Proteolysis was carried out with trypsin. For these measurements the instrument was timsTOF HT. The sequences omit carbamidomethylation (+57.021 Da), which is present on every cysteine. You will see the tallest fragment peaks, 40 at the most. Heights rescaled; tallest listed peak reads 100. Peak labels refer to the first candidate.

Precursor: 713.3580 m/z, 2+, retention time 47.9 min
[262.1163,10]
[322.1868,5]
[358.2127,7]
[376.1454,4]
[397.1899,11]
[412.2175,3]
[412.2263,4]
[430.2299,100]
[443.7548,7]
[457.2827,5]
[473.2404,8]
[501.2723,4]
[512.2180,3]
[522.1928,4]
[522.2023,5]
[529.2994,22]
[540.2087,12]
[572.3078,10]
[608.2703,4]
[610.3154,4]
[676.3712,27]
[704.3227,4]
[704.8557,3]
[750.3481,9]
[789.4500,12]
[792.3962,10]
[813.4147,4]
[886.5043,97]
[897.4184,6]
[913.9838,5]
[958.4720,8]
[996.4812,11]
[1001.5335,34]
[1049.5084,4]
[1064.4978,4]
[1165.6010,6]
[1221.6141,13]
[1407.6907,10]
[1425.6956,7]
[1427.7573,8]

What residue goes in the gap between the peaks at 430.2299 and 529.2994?
Difference 99.0695, in line with valine (V) (residue mass 99.0684).

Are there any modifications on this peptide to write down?
No, none.

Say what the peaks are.
y4 (430.23); y5 +V (529.30); y6 +F (676.37); y7 +I (789.45); y8 +P (886.50); y8++ (443.75); y9 +D (1001.53); y9++ (501.27); y11 +GY (1221.61); b3 +GFG (262.12); b5 +YD (540.21); b7 +PI (750.35); b8 +F (897.42); b9 +V (996.48); y4-H2O (412.22); b5-H2O (522.20); a5 (512.22); internal PIF (358.21); internal PIFV (457.28); internal DPIF (473.24)

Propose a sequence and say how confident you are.
GFGYDPIFVPEGK 99%

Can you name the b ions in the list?
b3, b5, b7, b8 and b9.

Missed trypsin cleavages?
None present.